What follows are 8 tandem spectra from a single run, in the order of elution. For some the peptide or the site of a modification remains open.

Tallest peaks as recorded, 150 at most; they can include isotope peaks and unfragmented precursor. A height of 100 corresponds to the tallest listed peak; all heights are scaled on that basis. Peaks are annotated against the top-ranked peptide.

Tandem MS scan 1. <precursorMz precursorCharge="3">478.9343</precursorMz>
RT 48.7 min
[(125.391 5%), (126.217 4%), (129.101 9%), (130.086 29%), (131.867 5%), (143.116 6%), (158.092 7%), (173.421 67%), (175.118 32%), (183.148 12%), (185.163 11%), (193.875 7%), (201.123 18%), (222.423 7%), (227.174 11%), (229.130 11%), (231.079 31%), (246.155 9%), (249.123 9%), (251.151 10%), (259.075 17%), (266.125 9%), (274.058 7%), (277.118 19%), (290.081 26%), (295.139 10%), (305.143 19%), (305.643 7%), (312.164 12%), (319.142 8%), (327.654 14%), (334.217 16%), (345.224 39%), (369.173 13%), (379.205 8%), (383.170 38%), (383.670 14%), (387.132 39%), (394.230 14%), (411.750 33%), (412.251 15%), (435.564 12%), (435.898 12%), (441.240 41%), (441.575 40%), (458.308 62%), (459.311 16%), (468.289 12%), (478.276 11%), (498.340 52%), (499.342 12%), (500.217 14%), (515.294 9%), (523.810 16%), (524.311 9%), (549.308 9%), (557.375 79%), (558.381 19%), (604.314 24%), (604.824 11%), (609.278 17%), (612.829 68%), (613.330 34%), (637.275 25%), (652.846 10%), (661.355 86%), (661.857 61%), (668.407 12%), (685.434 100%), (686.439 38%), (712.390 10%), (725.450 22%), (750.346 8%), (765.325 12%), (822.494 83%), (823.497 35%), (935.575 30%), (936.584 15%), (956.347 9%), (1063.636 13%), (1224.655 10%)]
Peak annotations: 158.09 -> y1-NH3, 175.12 -> y1, 183.15 -> a2, 229.13 -> y2-NH3, 231.08 -> internal PC[+58.0055]-CO, 246.16 -> y2, 251.15 -> internal LH, 259.08 -> internal PC[+58.0055], 266.13 -> internal HQ, 290.08 -> internal C[+58.0055]Q, 345.22 -> y3, 379.21 -> internal QLH, 387.13 -> internal PC[+58.0055]Q, 411.75 -> y7++, 412.25 -> y7++ M+1, 441.24 -> y11+++, 441.58 -> y11+++ M+1, 458.31 -> y4, 459.31 -> y4 M+1, 468.29 -> y8++, 478.28 -> internal LHQV, 500.22 -> b4, 523.81 -> y9-NH3++, 524.31 -> y9-NH3++ M+1, 557.38 -> y5, 558.38 -> y5 M+1, 604.31 -> y10-NH3++, 612.83 -> y10++, 613.33 -> y10++ M+1, 637.28 -> internal PC[+58.0055]QLH, 652.85 -> y11-NH3++, 661.36 -> y11++, 661.86 -> y11++ M+1, 668.41 -> y6-NH3, 685.43 -> y6, 686.44 -> y6 M+1, 822.49 -> y7, 823.50 -> y7 M+1, 935.58 -> y8, 936.58 -> y8 M+1, 1063.64 -> y9, 1224.66 -> y10
Top candidate: LPC[+58.0055]QLHQVIVAR - 90%

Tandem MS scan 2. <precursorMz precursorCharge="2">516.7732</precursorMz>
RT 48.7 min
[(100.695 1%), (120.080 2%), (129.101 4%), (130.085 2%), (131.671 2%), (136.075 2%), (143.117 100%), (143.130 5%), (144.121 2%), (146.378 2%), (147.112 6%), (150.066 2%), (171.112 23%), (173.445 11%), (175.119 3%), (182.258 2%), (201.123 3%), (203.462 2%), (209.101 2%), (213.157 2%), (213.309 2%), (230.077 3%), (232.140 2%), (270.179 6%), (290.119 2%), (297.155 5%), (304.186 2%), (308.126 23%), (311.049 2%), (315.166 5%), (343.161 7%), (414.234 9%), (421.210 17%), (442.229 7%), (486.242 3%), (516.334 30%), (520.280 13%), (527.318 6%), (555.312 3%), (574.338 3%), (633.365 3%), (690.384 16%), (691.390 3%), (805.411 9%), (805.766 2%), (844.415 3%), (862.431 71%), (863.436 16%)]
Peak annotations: 129.10 -> y1-H2O, 130.09 -> y1-NH3, 143.12 -> a2, 144.12 -> a2 M+1, 147.11 -> y1, 171.11 -> b2, 213.16 -> internal IV, 230.08 -> internal GDG, 270.18 -> internal GIV, 308.13 -> y2, 315.17 -> a4, 343.16 -> b4, 421.21 -> y3, 520.28 -> y4, 633.37 -> y5, 690.38 -> y6, 691.39 -> y6 M+1, 805.41 -> y7, 844.42 -> y8-H2O, 862.43 -> y8, 863.44 -> y8 M+1
Top candidate: AVGDGIVLC[+58.0055]K - 90%

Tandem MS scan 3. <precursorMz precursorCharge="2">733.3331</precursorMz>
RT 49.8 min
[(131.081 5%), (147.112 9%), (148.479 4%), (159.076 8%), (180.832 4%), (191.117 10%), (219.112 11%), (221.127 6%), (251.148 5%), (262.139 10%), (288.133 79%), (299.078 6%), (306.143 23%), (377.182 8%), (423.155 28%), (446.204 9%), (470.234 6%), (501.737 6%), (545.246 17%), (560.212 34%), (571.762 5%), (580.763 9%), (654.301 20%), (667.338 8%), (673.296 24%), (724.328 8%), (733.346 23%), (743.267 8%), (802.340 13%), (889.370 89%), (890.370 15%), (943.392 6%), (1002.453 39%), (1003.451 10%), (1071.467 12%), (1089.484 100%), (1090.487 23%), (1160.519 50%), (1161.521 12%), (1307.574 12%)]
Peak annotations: 131.08 -> a2, 147.11 -> y1, 159.08 -> b2, 191.12 -> internal FA-CO, 219.11 -> internal FA, 251.15 -> internal LH, 262.14 -> y2, 288.13 -> b3-H2O, 299.08 -> internal HC[+58.0055], 306.14 -> b3, 377.18 -> b4, 423.16 -> y3, 446.20 -> b5-H2O, 501.74 -> y8++, 545.25 -> y9++, 560.21 -> y4, 571.76 -> y10-H2O++, 580.76 -> y10++, 654.30 -> y11++, 673.30 -> y5, 724.33 -> parent-H2O++, 802.34 -> y6, 889.37 -> y7, 890.37 -> y7 M+1, 1002.45 -> y8, 1003.45 -> y8 M+1, 1071.47 -> y9-H2O, 1089.48 -> y9, 1090.49 -> y9 M+1, 1160.52 -> y10, 1161.52 -> y10 M+1, 1307.57 -> y11
Top candidate: GTFASLSELHC[+58.0055]DK - 90%

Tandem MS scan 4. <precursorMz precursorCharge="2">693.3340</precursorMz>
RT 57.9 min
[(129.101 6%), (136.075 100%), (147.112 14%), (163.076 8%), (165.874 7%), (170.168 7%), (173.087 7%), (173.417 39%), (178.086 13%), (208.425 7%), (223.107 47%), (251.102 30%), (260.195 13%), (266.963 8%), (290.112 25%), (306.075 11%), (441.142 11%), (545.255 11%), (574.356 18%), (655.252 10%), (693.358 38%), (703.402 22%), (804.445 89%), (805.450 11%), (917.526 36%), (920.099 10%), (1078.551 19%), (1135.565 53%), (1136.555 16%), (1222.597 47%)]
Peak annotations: 129.10 -> y1-H2O, 136.08 -> imm. Y, 147.11 -> y1, 223.11 -> a2, 251.10 -> b2, 260.20 -> y2, 290.11 -> b3-H2O, 306.08 -> internal SGC[+58.0055], 574.36 -> y5, 703.40 -> y6, 804.45 -> y7, 805.45 -> y7 M+1, 917.53 -> y8, 1078.55 -> y9, 1135.57 -> y10, 1222.60 -> y11
Top candidate: YSGC[+58.0055]LTESNLIK - 90%

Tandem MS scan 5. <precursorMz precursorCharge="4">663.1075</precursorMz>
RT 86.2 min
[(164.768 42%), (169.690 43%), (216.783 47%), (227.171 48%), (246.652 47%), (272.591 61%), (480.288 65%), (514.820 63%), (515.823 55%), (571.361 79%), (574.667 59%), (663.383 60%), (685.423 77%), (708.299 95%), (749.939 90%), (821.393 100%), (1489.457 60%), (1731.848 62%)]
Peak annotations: 514.82 -> b9++, 571.36 -> b10++, 685.42 -> b12++, 708.30 -> y6, 749.94 -> b13++, 821.39 -> y7
Top candidate: ALVRQPHILLLDEATSALDTESEK - 90%
Backbone bonds with an ion: 6 of 23
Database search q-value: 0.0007

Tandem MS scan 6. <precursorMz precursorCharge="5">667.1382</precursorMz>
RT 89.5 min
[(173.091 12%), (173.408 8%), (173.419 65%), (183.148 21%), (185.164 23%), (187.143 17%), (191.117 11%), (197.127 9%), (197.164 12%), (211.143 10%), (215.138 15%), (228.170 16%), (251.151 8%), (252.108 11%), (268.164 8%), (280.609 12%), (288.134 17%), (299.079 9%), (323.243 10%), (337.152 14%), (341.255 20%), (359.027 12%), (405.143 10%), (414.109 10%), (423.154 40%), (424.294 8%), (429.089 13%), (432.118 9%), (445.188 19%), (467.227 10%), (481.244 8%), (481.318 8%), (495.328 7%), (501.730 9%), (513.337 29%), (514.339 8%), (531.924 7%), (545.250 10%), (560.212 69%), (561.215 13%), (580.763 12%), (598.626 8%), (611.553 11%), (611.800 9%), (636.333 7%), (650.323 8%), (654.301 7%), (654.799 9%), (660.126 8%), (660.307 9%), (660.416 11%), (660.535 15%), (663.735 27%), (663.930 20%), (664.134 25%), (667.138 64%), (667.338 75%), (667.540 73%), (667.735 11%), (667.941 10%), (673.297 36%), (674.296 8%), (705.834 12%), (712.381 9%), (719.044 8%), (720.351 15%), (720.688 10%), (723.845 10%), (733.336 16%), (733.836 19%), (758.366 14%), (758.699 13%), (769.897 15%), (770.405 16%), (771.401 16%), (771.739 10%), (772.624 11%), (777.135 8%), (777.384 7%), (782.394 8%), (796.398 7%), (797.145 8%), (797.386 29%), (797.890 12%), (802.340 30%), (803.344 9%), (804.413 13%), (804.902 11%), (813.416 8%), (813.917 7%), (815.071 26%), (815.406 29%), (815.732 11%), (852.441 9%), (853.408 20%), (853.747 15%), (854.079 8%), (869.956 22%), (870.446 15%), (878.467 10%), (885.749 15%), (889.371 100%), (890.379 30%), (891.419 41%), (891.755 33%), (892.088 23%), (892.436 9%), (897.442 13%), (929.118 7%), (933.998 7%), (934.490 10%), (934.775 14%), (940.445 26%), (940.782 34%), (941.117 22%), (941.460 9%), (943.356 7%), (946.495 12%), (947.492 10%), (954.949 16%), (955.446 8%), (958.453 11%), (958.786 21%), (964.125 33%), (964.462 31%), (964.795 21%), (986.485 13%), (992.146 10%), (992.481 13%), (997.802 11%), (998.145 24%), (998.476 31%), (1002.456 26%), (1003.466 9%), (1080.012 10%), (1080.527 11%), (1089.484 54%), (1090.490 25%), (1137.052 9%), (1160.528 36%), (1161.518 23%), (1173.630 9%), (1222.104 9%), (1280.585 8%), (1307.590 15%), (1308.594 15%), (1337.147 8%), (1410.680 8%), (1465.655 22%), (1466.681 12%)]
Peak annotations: 173.09 -> internal TA, 187.14 -> internal IT-CO, 197.13 -> internal IT-H2O, 211.14 -> b2-NH3, 215.14 -> internal IT, 228.17 -> b2, 251.15 -> internal HL, 252.11 -> internal NH, 280.61 -> y4++, 299.08 -> internal HC[+58.0055], 323.24 -> b3-H2O, 337.15 -> y5++, 341.26 -> b3, 405.14 -> y3-H2O, 414.11 -> internal HC[+58.0055]D, 423.15 -> y3, 424.29 -> b4-H2O, 445.19 -> y7++, 467.23 -> internal SELH, 495.33 -> b5-H2O, 501.73 -> y8++, 513.34 -> b5, 514.34 -> b5 M+1, 531.92 -> y14+++, 545.25 -> y9++, 560.21 -> y4, 561.22 -> y4 M+1, 580.76 -> y10++, 598.63 -> y16+++, 654.30 -> y11++, 654.80 -> y11++ M+1, 660.42 -> b6, 663.74 -> parent-NH3^5, 663.93 -> parent-NH3^5 M+1, 664.13 -> parent-NH3^5 M+2, 667.14 -> parent^5, 667.34 -> parent^5 M+1, 667.54 -> parent^5 M+2, 667.74 -> parent^5 M+3, 673.30 -> y5, 674.30 -> y5 M+1, 712.38 -> b13++, 720.35 -> y19+++, 720.69 -> y19+++ M+1, 733.34 -> y13++, 733.84 -> y13++ M+1, 758.37 -> y20+++, 758.70 -> y20+++ M+1, 769.90 -> b14++, 770.41 -> b14++ M+1, 797.39 -> y14++, 797.89 -> y14++ M+1, 802.34 -> y6, 803.34 -> y6 M+1, 804.41 -> b15-H2O++, 804.90 -> b15-NH3++, 813.42 -> b15++, 813.92 -> b15++ M+1, 815.07 -> y22+++, 815.41 -> y22+++ M+1, 853.41 -> y23+++, 853.75 -> y23+++ M+1, 854.08 -> y23+++ M+2, 869.96 -> b16++, 889.37 -> y7, 890.38 -> y7 M+1, 891.42 -> y24+++, 891.76 -> y24+++ M+1, 892.09 -> y24+++ M+2, 897.44 -> y16++, 934.00 -> b17++, 940.45 -> y25+++, 940.78 -> y25+++ M+1, 941.12 -> y25+++ M+2, 946.50 -> b9, 947.49 -> b9 M+1, 954.95 -> y17++, 955.45 -> y17++ M+1, 964.13 -> y26+++, 964.46 -> y26+++ M+1, 964.80 -> y26+++ M+2, 997.80 -> y27+++, 998.15 -> y27+++ M+1, 998.48 -> y27+++ M+2, 1002.46 -> y8, 1003.47 -> y8 M+1, 1080.01 -> y19++, 1089.48 -> y9, 1090.49 -> y9 M+1, 1137.05 -> y20++, 1160.53 -> y10, 1173.63 -> b11, 1222.10 -> y22++, 1307.59 -> y11, 1308.59 -> y11 M+1, 1465.66 -> y13
Top candidate: KVITAFNDGLNHLDSLKGTFASLSELHC[+58.0055]DK - 90%

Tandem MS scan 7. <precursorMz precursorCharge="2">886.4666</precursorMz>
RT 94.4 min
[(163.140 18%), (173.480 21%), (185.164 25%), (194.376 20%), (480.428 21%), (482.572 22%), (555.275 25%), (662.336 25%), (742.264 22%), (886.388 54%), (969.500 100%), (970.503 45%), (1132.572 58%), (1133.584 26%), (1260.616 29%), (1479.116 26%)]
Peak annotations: 185.16 -> a2, 555.28 -> y5, 969.50 -> y9, 970.50 -> y9 M+1, 1132.57 -> y10, 1133.58 -> y10 M+1, 1260.62 -> y11
Top candidate: VLEGLQYPFAVTSYGK - 90%
Backbone bonds with an ion: 4 of 15
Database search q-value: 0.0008

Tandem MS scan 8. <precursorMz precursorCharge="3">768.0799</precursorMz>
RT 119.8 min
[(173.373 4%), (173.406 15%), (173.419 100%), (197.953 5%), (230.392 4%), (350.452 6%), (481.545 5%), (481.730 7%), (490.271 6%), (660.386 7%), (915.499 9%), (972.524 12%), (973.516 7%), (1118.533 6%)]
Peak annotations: 490.27 -> y4, 660.39 -> y6, 915.50 -> y9, 972.52 -> y10, 1118.53 -> b10
Top candidate: LPPDPNLPC[+58.0055]ILVGPGTGIAPFR - 60%; else something else - 40%

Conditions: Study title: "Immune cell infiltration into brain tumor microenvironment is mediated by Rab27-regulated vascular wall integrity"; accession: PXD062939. Biological source: Mus musculus. The study asks how the small GTPase Rab27 shapes brain vascular integrity and immune cell entry into brain tumors. CD31-positive endothelial cells were sorted from brains of Rab27a/b double heterozygous and double knockout mice, from normal brain and from GL261 glioma tumors, and compared by label-free proteomics. The sample: genotype: Rab27a/b double heterozygous; time: 3 months of age. The enzyme used for digestion was trypsin. MS instrument: Orbitrap Fusion.